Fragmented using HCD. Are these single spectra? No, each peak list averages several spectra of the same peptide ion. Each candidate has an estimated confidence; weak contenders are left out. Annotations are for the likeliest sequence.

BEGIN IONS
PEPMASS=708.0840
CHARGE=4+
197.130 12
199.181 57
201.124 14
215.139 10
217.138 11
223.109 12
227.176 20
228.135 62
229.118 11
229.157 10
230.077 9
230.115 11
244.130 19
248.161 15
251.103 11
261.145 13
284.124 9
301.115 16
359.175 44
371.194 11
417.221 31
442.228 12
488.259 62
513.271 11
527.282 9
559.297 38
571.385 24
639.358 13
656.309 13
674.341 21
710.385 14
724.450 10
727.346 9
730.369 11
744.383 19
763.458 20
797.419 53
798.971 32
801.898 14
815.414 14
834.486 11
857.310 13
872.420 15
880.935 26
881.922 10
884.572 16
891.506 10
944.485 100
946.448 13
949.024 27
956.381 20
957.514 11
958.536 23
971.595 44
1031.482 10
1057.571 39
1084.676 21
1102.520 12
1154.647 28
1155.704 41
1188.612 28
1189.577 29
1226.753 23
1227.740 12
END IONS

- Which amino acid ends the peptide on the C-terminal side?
  Arginine [R].

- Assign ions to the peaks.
  y3 +QNR (417.22) | y4 +A (488.26) | y5 +A (559.30) | y7 +AN (744.38) | y8 +A (815.41) | y10 +TD (1031.48) | y11 +A (1102.52) | y12 +S (1189.58) | y16++ (801.90) | y18++ +SA (880.94) | b2 +YS (251.10) | b7 (857.31) | b8 +V (956.38) | y6-NH3 (656.31) | y7-NH3 (727.35) | y18-NH3++ (872.42) | a2 (223.11)

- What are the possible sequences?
  - YSTEMMNVISAGLDKSATDAANAAQNR | secure

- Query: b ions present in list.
  b2, b7 and b8.

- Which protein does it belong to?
  Outer membrane protein assembly factor BamC (bamC, P0A903), residues 197 to 223.

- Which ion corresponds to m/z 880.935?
  m/z 880.935 = y18++; the last 18 residues (SAGLDKSATDAANAAQNR), charge 2+.

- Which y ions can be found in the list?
  y3, y4, y5, y7, y8, y10, y11, y12, y16 and y18.